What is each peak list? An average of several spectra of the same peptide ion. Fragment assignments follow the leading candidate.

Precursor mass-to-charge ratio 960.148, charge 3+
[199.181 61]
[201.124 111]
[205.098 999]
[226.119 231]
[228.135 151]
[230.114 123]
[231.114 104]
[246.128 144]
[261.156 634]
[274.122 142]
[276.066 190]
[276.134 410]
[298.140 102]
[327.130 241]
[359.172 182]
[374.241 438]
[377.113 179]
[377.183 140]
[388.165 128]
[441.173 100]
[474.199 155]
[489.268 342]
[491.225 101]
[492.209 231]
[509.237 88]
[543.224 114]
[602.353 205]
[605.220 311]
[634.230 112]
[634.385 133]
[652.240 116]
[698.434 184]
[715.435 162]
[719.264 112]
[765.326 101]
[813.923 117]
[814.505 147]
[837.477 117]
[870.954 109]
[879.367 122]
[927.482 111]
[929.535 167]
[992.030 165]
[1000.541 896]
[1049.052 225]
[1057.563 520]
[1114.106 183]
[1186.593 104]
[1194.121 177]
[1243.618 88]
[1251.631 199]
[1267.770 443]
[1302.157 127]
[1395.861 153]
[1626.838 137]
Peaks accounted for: 205.098 -> b2; 1000.541 -> y17++; 261.156 -> y2; 1057.563 -> y18++; 1267.770 -> y11; 374.241 -> y3; 276.134 -> b3; 489.268 -> y4; 605.220 -> int. PNDYD; 327.130 -> int. PND; 492.209 -> b5; 1049.052 -> y18-NH3++; 602.353 -> y5; 1251.631 -> y21++; 276.066 -> int. DC[Carbamidomethyl]; 698.434 -> y12++; 1114.106 -> y19++; 359.172 -> b4-H2O; 377.113 -> int. TDC[Carbamidomethyl]; 1194.121 -> y20++; 929.535 -> y8; 992.030 -> y17-NH3++; 715.435 -> y6; 474.199 -> b5-H2O; 1395.861 -> y12; 228.135 -> int. IN; 814.505 -> y7; 246.128 -> int. C[Carbamidomethyl]I-CO; 274.122 -> int. C[Carbamidomethyl]I; 377.183 -> b4; 634.385 -> y11++; 388.165 -> int. C[Carbamidomethyl]IN; 1302.157 -> y22++; 230.114 -> int. GAT; 879.367 -> b8; 837.477 -> y14++; 652.240 -> b6; 634.230 -> b6-H2O; 1186.593 -> b21-H2O++; 765.326 -> b7; 441.173 -> int. NPND
Top candidate: FGATDC[Carbamidomethyl]INPNDYDKPIKDVLLDINK
P(correct): 99%
Close rivals: -
Mods: carbamidomethylation on C6 | Chemical formula: C127H200N32O42S | From protein: S-(hydroxymethyl)glutathione dehydrogenase (frmA, P25437) | Location: 230-254 | Order taken from the database: F1-G2, P9-D11, Y12-D13, P15-K17, N24-K25

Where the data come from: Organism(s): Escherichia coli. Ion dissociation was performed by HCD.